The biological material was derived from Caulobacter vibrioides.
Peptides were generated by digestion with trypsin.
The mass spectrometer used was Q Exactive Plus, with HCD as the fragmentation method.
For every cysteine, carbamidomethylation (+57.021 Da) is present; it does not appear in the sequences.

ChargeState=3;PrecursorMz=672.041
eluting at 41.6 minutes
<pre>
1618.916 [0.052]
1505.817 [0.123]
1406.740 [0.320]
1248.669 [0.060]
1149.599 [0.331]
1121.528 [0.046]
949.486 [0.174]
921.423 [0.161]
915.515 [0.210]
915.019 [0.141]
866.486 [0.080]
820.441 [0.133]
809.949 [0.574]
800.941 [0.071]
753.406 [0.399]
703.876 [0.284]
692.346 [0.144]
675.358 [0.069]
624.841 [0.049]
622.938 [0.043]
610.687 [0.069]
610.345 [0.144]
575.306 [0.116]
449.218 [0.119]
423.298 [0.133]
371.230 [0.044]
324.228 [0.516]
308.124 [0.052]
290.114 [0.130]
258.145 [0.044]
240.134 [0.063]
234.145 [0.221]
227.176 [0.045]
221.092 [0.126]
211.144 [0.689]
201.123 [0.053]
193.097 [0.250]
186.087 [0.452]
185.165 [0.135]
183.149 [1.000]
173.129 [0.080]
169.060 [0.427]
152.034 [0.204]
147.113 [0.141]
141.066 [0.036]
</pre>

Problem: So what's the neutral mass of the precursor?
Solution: M = (m/z − 1.00728) × 3 = 2013.101 Da.

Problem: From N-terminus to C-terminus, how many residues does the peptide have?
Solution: Peptide length = 19 residues.

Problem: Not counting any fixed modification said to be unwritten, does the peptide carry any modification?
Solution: Modifications to report: none.

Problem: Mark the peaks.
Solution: 147.11 y1 | 234.15 y2 | 692.35 y6 | 820.44 y7 | 949.49 y8 | 1149.60 y10 | 575.31 y10^2+ | 1248.67 y11 | 624.84 y11^2+ | 675.36 y12^2+ | 1406.74 y13 | 703.88 y13^2+ | 1505.82 y14 | 753.41 y14^2+ | 809.95 y15^2+ | 866.49 y16^2+ | 915.02 y17^2+ | 610.35 y17^3+ | 186.09 b2 | 800.94 y15-18^2+ | 169.06 b2-17 | 173.13 internal TV-28 | 183.15 internal PI-28 | 201.12 internal TV | 211.14 internal PI | 227.18 internal IL | 240.13 internal EK-18 | 258.15 internal EK | 324.23 internal PIL | 371.23 internal IEK | 423.30 internal PILV | 915.52 y17^2+ isotope

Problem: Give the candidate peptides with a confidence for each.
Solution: GQPILVGTVSIEKSEELSK
Assignment confidence: almost certain, 99%